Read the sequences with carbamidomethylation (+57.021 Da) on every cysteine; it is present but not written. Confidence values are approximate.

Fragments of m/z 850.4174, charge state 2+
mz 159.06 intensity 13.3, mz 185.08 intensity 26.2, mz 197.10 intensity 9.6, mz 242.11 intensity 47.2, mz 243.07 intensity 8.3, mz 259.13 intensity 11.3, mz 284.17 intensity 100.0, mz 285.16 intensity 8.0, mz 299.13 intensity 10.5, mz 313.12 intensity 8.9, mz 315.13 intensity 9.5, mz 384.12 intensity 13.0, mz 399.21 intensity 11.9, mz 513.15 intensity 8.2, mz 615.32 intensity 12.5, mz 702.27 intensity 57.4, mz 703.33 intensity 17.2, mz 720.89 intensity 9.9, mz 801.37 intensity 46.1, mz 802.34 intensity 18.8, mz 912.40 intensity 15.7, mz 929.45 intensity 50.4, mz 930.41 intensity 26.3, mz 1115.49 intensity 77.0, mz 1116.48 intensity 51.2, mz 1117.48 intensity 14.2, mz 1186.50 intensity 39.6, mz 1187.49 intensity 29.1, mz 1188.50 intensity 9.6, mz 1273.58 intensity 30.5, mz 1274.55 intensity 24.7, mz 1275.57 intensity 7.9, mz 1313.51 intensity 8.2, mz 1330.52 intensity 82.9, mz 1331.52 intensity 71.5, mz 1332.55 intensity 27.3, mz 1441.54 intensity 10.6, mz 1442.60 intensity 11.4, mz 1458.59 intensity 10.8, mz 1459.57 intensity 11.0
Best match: GALQGSAWQVSSEDVR(+10), near certain
Elemental formula: C65[13C]6H112N18[15N]4O26; Monoisotopic mass: 1698.8201 Da; Mass error: +0.1 ppm; Explained intensity: 86%; Bonds covered: 12 of 15; Neutral mass: 1698.820 Da
Assigned peaks: 185.08 [y1]; 284.17 [y2]; 399.21 [y3]; 615.32 [y5]; 702.27 [y6]; 801.37 [y7]; 929.45 [y8]; 1115.49 [y9]; 1186.50 [y10]; 1273.58 [y11]; 1330.52 [y12]; 1458.59 [y13]; 242.11 [b3]; 912.40 [y8-NH3]; 1313.51 [y12-NH3]; 1441.54 [y13-NH3]; 720.89 [y13-H2O++]; 159.06 [immonium W]; 703.33 [y6 iso1]; 802.34 [y7 iso1]; 930.41 [y8 iso1]; 1116.48 [y9 iso1]; 1187.49 [y10 iso1]; 1274.55 [y11 iso1]; 1331.52 [y12 iso1]; 1442.60 [y13-NH3 iso1]; 1459.57 [y13 iso1]

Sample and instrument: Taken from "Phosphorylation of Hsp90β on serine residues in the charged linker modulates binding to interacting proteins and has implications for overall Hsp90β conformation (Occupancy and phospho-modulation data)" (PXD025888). Source organism: Homo sapiens. Instrument = Orbitrap Fusion. Low-resolution MS/MS; allow 0.5 m/z on fragment masses.